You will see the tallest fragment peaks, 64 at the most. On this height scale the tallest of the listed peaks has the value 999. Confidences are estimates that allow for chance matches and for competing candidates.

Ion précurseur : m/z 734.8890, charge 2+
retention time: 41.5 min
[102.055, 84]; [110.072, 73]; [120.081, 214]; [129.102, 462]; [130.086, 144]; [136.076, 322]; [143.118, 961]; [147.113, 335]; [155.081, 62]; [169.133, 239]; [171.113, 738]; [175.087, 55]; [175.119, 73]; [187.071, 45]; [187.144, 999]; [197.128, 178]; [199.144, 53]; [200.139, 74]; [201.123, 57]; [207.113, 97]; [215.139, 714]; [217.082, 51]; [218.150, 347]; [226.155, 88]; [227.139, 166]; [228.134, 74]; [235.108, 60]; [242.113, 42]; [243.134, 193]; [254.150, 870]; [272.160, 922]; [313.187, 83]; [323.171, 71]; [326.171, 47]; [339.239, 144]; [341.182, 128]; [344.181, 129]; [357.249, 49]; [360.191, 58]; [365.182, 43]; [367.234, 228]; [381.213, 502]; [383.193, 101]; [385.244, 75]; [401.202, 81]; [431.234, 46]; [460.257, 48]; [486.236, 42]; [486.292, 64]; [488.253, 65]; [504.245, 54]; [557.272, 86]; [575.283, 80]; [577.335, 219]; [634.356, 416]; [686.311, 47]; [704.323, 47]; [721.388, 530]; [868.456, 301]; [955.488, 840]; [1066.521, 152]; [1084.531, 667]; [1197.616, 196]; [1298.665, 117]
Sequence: GITLESFSGPVYAK
Match confidence: 99%
Next best: none in contention
Mods: none; Molecular formula: C68H105N15O21; Mass error: +1.7 ppm; Intensity explained: 88%; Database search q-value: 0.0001; Protein's organism: Coprothermobacter proteolyticus; Residues the ladder does not order: G1-I2, P10-V11
Ion assignments:
| m/z | ion |
|---|---|
| 102.055 | imm E |
| 120.081 | imm F |
| 129.102 | y1-H2O |
| 130.086 | y1-NH3 |
| 136.076 | imm Y |
| 143.118 | a2 |
| 147.113 | y1 |
| 155.081 | internal GP |
| 169.133 | internal PV-CO |
| 171.113 | b2 |
| 187.144 | internal IT-CO |
| 197.128 | internal PV |
| 200.139 | y2-H2O |
| 201.123 | y2-NH3 |
| 207.113 | internal SF-CO |
| 215.139 | internal IT |
| 217.082 | internal ES |
| 218.150 | y2 |
| 235.108 | internal SF |
| 242.113 | internal SGP |
| 243.134 | internal LE |
| 254.150 | b3-H2O |
| 272.160 | b3 |
| 326.171 | internal TLE-H2O |
| 341.182 | internal SGPV |
| 344.181 | internal TLE |
| 357.249 | a4 |
| 360.191 | internal PVY |
| 367.234 | b4-H2O |
| 381.213 | y3 |
| 385.244 | b4 |
| 577.335 | y5 |
| 634.356 | y6 |
| 721.388 | y7 |
| 868.456 | y8 |
| 955.488 | y9 |
| 1066.521 | y10-H2O |
| 1084.531 | y10 |
| 1197.616 | y11 |
| 1298.665 | y12 |

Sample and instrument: The digest was prepared with trypsin. Fragmentation was carried out by HCD, with Q Exactive as the instrument.